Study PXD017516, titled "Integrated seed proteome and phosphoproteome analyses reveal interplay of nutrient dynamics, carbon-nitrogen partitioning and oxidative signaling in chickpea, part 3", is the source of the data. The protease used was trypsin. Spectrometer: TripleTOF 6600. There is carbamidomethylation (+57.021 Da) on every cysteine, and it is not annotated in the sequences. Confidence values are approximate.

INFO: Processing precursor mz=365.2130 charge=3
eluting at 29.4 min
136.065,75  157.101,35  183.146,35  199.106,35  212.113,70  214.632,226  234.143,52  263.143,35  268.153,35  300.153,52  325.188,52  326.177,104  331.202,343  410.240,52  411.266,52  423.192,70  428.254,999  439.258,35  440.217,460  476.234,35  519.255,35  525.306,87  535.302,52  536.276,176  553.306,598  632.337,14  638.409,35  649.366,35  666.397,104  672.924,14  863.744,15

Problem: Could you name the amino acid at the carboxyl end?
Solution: K, that is, lysine.

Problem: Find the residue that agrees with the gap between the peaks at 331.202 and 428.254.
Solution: The gap equals 97.052 and corresponds to proline (P), which has a residue mass of 97.053.

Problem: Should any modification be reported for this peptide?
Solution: No modification to report.

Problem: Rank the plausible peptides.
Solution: NPLDLLPPSK
P(correct): 0.99

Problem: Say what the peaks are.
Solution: y2 (234.143), y3 (331.202), y4 (428.254), y4(2+) (214.632), b3 (325.188), b4 (440.217), b5 (553.306), b6 (666.397), y3-H2O(2+) (157.101), y4-H2O (410.240), b4-NH3 (423.192), b5-H2O (535.302), b5-NH3 (536.276), b6-NH3 (649.366), a5 (525.306), internal PLDL (439.258)